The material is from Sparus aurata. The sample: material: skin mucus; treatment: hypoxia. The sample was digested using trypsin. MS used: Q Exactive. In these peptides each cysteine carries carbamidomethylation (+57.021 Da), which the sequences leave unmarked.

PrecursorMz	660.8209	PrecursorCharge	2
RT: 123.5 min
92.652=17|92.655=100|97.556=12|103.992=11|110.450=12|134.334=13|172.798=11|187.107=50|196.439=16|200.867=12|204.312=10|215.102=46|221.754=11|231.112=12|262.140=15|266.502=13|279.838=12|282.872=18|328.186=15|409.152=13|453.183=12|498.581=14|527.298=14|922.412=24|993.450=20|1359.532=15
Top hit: DVLASMEAELDK - 0.90
Modifications: none
Share of listed intensity explained: 33%
Bond coverage: 4 of 11
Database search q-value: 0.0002
From protein: Desmoplakin b (LOC115591463, A0A671W225)
Protein positions: 918-929
Species: Sparus aurata
Observed mass: 1319.627 Da
Order not shown by the fragments: D1-V2, S5-L10, D11-K12
What each peak is:
- y2, 262.140
- y8, 922.412
- y9, 993.450
- b2, 215.102
- b3, 328.186
- a2, 187.107